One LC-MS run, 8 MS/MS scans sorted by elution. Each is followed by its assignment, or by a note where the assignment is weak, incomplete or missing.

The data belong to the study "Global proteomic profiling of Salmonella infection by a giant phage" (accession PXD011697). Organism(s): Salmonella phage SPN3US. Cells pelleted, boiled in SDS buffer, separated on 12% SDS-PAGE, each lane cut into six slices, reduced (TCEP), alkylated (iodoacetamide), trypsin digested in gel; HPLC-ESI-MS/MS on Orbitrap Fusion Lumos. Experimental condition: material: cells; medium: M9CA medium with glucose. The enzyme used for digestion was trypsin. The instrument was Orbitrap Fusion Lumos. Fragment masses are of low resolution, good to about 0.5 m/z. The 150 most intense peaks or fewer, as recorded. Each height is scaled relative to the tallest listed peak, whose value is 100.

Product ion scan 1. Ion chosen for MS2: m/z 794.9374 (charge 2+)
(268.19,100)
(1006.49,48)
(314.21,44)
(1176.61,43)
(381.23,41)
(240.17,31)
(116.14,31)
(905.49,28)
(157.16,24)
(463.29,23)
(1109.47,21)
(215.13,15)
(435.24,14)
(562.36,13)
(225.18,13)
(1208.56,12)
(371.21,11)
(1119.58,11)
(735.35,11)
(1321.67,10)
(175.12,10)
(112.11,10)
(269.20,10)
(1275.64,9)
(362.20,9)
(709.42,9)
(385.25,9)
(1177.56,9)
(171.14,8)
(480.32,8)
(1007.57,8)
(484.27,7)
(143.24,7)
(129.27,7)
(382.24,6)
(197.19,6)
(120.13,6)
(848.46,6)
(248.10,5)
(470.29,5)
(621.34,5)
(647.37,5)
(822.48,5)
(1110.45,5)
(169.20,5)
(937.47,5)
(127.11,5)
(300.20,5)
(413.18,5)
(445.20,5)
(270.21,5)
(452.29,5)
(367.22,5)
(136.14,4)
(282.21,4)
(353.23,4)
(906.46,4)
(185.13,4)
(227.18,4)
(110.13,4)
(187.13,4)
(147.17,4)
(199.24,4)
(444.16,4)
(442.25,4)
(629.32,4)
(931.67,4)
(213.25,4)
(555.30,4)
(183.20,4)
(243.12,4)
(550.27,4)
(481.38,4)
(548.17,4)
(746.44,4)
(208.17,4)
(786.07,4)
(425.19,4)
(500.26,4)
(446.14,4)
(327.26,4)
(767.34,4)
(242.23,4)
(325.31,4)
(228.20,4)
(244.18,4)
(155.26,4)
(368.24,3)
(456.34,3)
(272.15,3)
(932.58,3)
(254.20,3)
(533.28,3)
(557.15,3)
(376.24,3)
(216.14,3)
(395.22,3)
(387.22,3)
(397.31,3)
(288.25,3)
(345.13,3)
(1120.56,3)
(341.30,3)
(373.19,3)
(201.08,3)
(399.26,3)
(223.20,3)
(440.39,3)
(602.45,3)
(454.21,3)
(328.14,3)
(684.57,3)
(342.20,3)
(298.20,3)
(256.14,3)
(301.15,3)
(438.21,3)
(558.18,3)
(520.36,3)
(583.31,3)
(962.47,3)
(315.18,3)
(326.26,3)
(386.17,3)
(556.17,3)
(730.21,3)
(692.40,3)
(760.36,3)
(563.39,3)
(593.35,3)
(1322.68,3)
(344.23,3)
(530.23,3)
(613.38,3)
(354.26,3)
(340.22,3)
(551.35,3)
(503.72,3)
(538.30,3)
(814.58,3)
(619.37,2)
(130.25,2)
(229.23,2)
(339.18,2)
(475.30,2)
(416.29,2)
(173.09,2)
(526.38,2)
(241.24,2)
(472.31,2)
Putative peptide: VAE[Methyl]VGITGLNADFLR - 85% / another sequence or form - 15%
Fragment matches: immonium F 120.13, y1-18 157.16, b2 171.14, y1 175.12, y2 288.25, b3 314.21, a4 385.25, b4-18 395.22, b4 413.18, y3 435.24, a5 442.25, b5-18 452.29, b5 470.29, y4-17 533.28, y4 550.27, a6 555.30, b6 583.31, y5 621.34, y6 735.35, y7 848.46, y8 905.49, y8+i 906.46, y9 1006.49, y9+i 1007.57, y10 1119.58, y10+i 1120.56, y11 1176.61, y11+i 1177.56, y12 1275.64

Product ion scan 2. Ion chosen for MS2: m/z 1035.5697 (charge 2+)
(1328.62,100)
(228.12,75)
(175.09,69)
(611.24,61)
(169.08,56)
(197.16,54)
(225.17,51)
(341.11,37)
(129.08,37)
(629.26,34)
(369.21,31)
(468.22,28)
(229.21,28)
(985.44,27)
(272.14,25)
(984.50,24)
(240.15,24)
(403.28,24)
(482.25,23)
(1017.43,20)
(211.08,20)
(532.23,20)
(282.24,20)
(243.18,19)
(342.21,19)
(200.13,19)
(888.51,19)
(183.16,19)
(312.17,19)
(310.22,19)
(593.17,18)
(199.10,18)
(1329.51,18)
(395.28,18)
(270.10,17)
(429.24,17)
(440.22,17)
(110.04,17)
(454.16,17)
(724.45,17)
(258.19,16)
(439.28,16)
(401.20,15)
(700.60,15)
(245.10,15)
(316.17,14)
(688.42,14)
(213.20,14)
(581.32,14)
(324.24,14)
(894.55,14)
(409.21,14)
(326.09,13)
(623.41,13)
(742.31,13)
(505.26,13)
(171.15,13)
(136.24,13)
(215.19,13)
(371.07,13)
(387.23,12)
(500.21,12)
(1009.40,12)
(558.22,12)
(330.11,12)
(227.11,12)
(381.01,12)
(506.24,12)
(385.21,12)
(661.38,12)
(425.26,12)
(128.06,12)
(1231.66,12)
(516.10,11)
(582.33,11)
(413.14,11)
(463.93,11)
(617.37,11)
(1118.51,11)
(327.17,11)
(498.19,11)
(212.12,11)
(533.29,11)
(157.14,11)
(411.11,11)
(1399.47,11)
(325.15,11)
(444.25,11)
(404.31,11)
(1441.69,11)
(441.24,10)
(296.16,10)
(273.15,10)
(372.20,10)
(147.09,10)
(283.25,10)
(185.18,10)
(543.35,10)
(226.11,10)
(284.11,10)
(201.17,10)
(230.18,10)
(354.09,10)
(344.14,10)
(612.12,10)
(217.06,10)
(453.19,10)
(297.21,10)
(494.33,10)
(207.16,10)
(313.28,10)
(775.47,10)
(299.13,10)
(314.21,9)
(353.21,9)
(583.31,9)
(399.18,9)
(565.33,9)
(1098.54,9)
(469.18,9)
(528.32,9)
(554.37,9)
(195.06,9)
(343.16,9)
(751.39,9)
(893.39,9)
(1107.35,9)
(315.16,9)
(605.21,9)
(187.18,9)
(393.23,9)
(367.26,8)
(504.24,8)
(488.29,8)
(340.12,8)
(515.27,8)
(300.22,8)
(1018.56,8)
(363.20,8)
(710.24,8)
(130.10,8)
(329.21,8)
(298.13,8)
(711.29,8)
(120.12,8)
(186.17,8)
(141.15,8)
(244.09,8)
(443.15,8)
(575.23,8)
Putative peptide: [Acetyl]-LSEKELPLTESLALTIDR - 85% / another sequence or form - 15%
Fragment matches: a1 128.06, y1 175.09, a2 215.19, b2-18 225.17, b2 243.18, a3 344.14, b3-18 354.09, y3 403.28, b4-18 482.25, b4 500.21, y4 504.24, b5-18 611.24, b5-18+i 612.12, y5 617.37, b5 629.26, y6 688.42, b6-18 724.45, b6 742.31, y8 888.51, y9 1017.43, y9+i 1018.56, y10 1118.51, y11 1231.66, y12 1328.62, y12+i 1329.51, y13 1441.69

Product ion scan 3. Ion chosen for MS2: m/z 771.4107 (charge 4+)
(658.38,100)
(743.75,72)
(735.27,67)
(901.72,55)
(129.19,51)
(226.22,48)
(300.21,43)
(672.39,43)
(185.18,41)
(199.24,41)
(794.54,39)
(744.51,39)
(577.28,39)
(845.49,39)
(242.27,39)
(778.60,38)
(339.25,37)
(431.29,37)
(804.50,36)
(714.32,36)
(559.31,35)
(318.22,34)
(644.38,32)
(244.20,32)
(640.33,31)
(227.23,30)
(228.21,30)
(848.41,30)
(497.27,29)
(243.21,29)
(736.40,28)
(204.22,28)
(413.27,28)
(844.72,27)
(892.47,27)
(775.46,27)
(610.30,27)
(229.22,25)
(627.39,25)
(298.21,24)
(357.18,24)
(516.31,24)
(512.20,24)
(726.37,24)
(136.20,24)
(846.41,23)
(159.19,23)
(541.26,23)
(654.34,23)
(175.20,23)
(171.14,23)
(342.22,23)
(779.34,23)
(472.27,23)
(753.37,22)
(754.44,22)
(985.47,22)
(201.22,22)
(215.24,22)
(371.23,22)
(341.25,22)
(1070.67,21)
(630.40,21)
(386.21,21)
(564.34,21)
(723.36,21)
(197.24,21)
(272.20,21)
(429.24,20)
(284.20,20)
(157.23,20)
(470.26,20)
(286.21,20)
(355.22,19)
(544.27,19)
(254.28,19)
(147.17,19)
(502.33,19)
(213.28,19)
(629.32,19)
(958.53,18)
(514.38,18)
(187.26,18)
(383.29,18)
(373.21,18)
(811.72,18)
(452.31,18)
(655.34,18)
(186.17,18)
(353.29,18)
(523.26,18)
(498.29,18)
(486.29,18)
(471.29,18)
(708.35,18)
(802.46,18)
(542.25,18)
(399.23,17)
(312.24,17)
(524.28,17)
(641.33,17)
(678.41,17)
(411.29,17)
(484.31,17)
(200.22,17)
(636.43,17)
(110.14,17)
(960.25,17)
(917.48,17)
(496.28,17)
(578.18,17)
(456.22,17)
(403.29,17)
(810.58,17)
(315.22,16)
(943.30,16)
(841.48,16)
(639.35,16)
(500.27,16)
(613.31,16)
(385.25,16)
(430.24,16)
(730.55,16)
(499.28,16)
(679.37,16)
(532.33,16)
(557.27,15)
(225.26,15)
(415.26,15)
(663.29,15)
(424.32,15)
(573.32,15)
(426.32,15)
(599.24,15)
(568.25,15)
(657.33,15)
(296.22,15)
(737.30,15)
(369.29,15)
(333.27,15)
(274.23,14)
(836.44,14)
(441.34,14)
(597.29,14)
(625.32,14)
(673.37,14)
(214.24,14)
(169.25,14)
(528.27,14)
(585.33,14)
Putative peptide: STELQLPSSPQLITTPTLW[Trp->Kynurenin]HLGTPFEGK - 85% / another sequence or form - 15%
Fragment matches: immonium H 110.14, y1-18 129.19, y1 147.17, b2-18 171.14, y2 204.22, y3-18 315.22, b3 318.22, y3 333.27, b4-18 413.27, b4 431.29, b5-18 541.26, b5 559.31, y5 577.28, y5+i 578.18, b6-18 654.34, b6 672.39, b6+i 673.37, y6 678.41, y19(3+) 714.32, y7 735.27, y7+i 736.40, y14(2+) 794.54, y22(3+) 804.50, y8 848.41, y16(2+) 901.72, y9 985.47, y19(2+) 1070.67

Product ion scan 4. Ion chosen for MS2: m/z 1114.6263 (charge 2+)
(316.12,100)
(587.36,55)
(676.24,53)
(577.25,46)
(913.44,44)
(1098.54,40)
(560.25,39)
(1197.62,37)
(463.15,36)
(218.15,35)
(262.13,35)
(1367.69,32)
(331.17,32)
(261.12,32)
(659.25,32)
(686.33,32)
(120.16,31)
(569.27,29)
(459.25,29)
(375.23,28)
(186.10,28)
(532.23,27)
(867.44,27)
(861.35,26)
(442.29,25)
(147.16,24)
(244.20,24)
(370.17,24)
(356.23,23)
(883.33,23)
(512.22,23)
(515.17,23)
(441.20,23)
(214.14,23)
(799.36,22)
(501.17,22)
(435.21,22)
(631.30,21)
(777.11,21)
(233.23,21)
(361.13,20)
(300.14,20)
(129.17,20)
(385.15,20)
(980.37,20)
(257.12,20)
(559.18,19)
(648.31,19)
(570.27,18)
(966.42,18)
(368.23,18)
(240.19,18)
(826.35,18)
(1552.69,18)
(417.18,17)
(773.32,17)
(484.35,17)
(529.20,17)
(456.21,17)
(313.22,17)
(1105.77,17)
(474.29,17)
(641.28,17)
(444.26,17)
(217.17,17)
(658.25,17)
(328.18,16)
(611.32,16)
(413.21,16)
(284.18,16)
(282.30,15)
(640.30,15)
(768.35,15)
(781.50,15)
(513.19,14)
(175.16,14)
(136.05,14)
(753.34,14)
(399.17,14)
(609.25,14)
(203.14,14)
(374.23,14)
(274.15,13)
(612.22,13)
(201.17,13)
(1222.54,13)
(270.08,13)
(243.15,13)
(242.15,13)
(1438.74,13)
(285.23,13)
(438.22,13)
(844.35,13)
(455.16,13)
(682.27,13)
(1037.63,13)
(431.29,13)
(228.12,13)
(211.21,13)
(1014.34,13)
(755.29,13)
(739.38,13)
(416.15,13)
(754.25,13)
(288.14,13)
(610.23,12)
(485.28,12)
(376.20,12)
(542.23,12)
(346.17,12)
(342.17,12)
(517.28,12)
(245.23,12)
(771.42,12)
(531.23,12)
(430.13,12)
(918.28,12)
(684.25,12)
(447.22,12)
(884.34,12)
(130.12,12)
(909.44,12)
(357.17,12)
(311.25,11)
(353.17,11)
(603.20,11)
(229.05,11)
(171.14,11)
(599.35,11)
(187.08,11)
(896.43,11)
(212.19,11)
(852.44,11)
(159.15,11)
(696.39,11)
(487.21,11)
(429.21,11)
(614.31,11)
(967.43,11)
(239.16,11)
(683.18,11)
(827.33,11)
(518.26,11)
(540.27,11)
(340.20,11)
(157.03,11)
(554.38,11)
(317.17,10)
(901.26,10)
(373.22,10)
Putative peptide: SDLFNVNAGIVK[Carbamidomethyl]NLVQQIAK - 90%
Fragment matches: immonium F 120.16, y1 147.16, b2 203.14, y2 218.15, a3 288.14, b3 316.12, y3 331.17, a4 435.21, y4-18 441.20, y4 459.25, b4 463.15, b5-18 559.18, b5-17 560.25, y5-18 569.27, b5 577.25, y5 587.36, y10(2+) 599.35, a6 648.31, b6-18 658.25, b6-17 659.25, b6 676.24, y6 686.33, b7-17 773.32, y7 799.36, b8-17 844.35, b8 861.35, y8-17 896.43, b9-17 901.26, y8 913.44, b9 918.28, y9 1098.54, prec-18(2+) 1105.77, y10 1197.62, y12 1367.69, y13 1438.74

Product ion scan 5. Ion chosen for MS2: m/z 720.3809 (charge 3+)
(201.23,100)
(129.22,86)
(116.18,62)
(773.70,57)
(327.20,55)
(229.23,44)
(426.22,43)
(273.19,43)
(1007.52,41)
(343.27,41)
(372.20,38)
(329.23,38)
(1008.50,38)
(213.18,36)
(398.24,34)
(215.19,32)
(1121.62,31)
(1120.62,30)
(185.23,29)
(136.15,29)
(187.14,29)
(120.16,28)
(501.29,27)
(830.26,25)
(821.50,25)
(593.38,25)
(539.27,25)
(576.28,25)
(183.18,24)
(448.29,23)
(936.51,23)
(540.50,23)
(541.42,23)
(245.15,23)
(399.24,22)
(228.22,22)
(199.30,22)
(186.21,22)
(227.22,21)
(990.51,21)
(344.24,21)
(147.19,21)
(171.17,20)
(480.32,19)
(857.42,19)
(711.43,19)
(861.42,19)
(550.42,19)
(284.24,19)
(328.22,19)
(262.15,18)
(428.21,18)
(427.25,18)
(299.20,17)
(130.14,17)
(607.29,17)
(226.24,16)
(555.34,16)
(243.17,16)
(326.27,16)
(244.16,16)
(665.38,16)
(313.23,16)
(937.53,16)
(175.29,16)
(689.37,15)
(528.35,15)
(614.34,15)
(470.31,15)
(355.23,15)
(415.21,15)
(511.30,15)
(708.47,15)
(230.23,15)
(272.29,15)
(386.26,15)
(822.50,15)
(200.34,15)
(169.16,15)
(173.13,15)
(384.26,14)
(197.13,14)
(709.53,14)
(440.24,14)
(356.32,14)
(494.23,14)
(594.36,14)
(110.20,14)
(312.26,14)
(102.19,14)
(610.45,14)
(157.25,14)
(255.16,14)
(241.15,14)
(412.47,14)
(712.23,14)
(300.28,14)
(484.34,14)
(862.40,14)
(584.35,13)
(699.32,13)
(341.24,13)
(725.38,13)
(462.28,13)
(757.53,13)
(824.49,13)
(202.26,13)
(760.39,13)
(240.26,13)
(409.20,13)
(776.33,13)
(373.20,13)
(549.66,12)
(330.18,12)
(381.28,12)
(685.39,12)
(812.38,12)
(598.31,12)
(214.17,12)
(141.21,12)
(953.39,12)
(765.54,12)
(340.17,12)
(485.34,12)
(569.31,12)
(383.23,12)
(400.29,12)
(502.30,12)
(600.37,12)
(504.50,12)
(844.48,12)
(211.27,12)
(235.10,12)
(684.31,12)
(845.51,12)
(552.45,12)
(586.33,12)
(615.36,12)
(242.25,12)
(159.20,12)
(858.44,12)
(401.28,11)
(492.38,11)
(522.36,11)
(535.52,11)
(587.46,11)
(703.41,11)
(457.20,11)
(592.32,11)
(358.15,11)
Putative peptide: DLE[Methyl]EIPDNVIADLDIHPVK - 85% / another sequence or form - 15%
Fragment matches: y1-18 129.22, y1 147.19, a2 201.23, y2-18 228.22, b2 229.23, y3-17 326.27, y3 343.27, b3 372.20, b3+i 373.20, y4-18 462.28, y4 480.32, b4 501.29, b4+i 502.30, y9(2+) 504.50, y5 593.38, y11(2+) 610.45, b5 614.34, y6 708.47, b6 711.43, y14(2+) 773.70, y7 821.50, y7+i 822.50, y8 936.51, y8+i 937.53, y10 1120.62

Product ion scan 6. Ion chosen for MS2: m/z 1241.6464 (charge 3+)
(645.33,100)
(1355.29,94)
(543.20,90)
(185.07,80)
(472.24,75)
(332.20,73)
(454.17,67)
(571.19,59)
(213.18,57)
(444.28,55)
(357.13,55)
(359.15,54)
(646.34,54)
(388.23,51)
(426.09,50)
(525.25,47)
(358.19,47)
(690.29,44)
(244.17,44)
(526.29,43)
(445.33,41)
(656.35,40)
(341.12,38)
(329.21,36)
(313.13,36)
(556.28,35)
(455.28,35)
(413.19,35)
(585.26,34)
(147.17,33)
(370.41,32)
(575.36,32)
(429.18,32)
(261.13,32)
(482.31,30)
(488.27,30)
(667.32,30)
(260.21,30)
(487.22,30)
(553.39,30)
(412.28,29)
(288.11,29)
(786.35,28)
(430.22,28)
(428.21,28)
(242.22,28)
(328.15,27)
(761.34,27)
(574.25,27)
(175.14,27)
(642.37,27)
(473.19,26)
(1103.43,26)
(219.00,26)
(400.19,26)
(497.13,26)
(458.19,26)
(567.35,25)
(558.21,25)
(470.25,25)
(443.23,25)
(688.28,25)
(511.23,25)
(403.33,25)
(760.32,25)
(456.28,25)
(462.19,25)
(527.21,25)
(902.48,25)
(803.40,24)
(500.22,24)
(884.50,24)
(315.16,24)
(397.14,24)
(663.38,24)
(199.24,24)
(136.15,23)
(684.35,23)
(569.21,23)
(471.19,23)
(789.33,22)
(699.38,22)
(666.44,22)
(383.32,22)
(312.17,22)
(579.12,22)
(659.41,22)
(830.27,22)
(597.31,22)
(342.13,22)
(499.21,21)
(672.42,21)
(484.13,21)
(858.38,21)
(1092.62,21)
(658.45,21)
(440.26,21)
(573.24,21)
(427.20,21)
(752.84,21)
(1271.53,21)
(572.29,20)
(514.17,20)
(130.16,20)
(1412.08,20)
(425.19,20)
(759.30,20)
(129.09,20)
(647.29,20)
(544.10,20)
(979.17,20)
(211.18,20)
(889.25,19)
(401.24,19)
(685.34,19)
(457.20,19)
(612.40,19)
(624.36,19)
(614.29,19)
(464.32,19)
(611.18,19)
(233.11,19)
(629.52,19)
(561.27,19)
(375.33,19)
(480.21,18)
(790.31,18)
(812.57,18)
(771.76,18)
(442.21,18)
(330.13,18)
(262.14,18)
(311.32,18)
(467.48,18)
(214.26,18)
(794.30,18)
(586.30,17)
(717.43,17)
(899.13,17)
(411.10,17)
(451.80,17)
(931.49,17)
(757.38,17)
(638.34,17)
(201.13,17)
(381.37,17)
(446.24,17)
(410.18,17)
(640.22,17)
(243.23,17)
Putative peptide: LVDN[Deamidated]GAIAFIPAPFLHAVRDELVC[Carbamidomethyl]SQENGTVQIK - 85% / another sequence or form - 15%
Fragment matches: y1-18 129.09, y1 147.17, a2 185.07, b2 213.18, y4(2+) 244.17, y2 260.21, b3 328.15, y3 388.23, b4-18 425.19, b4 443.23, y4 487.22, b5 500.22, b6 571.19, b6+i 572.29, y6 645.33, y6+i 646.34, b7-17 667.32, b7 684.35, y7 759.30, b9 902.48, y10 1103.43

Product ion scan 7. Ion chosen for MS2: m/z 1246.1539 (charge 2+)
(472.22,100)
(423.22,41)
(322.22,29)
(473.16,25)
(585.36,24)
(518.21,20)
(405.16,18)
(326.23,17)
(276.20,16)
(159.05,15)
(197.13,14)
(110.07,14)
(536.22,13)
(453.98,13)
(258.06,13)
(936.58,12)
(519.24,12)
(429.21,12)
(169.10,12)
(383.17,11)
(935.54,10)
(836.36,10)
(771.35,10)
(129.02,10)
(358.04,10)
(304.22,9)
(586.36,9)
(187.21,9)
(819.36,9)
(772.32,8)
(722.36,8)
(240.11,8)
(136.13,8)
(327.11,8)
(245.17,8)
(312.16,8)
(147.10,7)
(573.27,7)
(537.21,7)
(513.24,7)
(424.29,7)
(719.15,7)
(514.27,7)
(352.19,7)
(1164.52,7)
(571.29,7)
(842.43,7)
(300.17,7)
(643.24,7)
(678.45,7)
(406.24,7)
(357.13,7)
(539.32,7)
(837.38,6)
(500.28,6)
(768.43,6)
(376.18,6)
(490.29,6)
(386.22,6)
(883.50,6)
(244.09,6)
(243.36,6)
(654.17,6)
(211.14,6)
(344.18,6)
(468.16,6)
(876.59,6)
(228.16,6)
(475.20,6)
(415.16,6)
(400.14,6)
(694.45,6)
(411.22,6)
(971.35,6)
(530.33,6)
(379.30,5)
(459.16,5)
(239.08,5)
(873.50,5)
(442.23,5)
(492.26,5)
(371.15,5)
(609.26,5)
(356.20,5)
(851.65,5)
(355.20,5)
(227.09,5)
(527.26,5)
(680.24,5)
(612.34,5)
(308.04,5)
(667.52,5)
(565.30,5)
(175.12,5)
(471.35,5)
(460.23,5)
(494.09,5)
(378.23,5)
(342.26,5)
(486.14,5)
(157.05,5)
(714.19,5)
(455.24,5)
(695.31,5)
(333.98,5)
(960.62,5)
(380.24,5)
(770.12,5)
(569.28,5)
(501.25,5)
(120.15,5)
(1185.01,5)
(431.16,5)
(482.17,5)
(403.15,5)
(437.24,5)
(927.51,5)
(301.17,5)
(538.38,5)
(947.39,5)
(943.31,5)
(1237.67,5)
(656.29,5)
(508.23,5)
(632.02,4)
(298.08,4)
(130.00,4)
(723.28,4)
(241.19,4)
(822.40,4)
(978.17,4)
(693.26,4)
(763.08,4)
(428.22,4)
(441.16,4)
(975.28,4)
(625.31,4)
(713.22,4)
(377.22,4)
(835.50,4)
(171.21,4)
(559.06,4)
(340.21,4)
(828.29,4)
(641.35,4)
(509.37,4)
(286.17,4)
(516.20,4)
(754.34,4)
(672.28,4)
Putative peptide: AIHTLWNVLDELDQ[Deamidated]AWLPVEK - 50% / AIHTLWN[Deamidated]VLDELDQAWLPVEK - 35% / AIHTLWNVLDELDQAWLPVEK at M+1 - 10%
Fragment matches (top candidate): immonium H 110.07, y1-18 129.02, y1 147.10, immonium W 159.05, y2-18 258.06, y2 276.20, b3-18 304.22, b3 322.22, b4-18 405.16, b4-18+i 406.24, b4 423.22, b4+i 424.29, y4-17 455.24, y4 472.22, y4+i 473.16, b5-18 518.21, b5 536.22, y5 585.36, y5+i 586.36, b6 722.36, b6+i 723.28, y6 771.35, b7-17 819.36, b7 836.36, b7+i 837.38, y7 842.43, b8 935.54

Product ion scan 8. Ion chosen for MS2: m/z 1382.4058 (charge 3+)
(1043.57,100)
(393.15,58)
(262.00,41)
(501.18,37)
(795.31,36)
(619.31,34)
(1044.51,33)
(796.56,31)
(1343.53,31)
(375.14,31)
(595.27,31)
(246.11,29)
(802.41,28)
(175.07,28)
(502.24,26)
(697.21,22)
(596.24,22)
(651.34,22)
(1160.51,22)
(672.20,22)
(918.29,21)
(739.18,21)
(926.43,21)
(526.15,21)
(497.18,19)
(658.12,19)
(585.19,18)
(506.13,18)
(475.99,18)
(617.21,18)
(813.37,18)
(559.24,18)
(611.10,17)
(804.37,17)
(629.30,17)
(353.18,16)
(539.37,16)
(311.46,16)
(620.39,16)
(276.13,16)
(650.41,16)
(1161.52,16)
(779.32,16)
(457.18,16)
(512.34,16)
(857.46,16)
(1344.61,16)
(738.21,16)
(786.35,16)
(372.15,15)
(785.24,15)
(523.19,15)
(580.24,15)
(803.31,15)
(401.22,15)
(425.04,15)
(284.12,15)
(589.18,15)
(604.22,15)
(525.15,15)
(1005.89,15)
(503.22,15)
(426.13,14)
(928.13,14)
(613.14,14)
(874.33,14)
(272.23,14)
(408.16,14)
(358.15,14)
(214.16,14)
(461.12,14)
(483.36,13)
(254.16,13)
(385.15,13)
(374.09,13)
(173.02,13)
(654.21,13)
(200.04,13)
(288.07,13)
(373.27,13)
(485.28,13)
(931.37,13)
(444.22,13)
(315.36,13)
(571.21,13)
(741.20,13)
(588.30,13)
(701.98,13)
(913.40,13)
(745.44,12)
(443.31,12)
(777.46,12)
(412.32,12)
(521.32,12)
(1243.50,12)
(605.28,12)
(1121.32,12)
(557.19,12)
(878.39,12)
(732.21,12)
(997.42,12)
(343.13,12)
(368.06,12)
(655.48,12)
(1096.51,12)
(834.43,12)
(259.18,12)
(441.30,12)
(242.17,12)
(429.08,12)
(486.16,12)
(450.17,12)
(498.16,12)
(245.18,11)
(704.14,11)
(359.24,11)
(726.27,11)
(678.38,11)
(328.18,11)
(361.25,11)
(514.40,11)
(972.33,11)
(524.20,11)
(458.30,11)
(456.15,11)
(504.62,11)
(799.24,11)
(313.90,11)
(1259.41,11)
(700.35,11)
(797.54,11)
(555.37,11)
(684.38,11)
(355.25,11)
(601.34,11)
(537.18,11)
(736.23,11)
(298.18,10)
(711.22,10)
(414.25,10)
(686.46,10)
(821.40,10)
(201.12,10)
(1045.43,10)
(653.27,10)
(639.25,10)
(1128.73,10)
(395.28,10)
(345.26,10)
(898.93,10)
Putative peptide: AGNTGLVTVLAGQM[Oxidation]PAEYQTIASAIITLANDPNNVLIFAR at M+1 - 60% / another sequence or form - 40%
Fragment matches: y1 175.07, y2 246.11, y3-18 375.14, y3 393.15, b6-17 497.18, b7-18 595.27, y5-18 601.34, y5 619.31, y5+i 620.39, y6-18 700.35, b9-18 795.31, b9 813.37, b10 926.43, b11 997.42, y9 1043.57, y9+i 1044.51, y12 1343.53